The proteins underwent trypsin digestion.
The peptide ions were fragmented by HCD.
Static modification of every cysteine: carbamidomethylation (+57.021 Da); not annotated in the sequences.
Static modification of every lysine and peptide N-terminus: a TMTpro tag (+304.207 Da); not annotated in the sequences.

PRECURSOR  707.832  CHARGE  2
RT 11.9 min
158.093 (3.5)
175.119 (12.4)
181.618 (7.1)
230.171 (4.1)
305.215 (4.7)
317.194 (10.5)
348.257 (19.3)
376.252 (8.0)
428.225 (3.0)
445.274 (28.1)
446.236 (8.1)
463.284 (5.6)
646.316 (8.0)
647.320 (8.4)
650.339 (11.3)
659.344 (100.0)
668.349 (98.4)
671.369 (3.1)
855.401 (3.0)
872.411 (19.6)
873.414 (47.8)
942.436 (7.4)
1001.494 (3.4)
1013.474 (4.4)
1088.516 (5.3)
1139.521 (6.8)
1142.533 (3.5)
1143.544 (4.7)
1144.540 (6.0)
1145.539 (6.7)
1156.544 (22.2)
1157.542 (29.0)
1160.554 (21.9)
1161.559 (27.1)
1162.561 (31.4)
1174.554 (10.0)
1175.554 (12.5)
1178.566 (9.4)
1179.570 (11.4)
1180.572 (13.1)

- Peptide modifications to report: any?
  Yes, the following: phosphorylation on S2.

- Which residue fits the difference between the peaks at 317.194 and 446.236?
  Taking the difference yields 129.042, in agreement with glutamate (E), residue mass 129.043.

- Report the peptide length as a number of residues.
  Length: 10 residues.

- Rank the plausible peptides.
  AS[Phospho]PEAEEAAR
Reliability: high, 99%

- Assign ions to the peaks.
  158.09 (y1-NH3) | 175.12 (y1) | 305.22 (cleaved tag) | 317.19 (y3) | 348.26 (a1) | 376.25 (b1) | 428.23 (y4-H2O) | 445.27 (b2-H3PO4) | 446.24 (y4) | 646.32 (y6) | 671.37 (b4-H3PO4) | 872.41 (y8)